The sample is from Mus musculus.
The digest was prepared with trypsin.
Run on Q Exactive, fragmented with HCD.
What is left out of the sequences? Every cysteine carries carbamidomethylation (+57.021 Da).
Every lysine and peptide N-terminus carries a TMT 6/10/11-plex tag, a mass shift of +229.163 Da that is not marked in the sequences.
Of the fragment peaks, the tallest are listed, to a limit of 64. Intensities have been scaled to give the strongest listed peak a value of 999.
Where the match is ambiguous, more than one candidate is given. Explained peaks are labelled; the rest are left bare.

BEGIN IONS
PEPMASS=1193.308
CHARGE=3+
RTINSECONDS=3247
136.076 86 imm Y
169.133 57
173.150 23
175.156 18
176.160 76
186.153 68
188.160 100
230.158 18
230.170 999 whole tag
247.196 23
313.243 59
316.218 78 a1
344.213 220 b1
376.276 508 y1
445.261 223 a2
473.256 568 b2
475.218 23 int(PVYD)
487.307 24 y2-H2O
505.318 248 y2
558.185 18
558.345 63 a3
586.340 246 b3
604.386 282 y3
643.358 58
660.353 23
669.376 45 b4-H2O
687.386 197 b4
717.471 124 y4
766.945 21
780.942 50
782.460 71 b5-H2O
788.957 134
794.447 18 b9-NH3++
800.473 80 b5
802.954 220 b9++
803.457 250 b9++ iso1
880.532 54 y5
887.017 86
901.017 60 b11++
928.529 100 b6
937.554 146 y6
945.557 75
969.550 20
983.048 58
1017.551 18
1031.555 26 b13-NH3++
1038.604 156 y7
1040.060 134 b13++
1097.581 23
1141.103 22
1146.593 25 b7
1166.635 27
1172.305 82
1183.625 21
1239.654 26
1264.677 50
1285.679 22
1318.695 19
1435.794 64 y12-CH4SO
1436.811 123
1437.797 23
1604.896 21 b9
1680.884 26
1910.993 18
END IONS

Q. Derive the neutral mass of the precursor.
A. Result 3576.902 Da; calc: (m/z − 1.00728) × 3.

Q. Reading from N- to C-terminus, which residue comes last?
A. It is lysine (K).

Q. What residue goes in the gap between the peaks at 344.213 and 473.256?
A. Difference 129.043, in line with glutamate (E) (residue mass 129.043).

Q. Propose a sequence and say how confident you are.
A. NEITLQW(diox)TKPVYDGGSM(ox)ITGYIVEK
Confidence: probable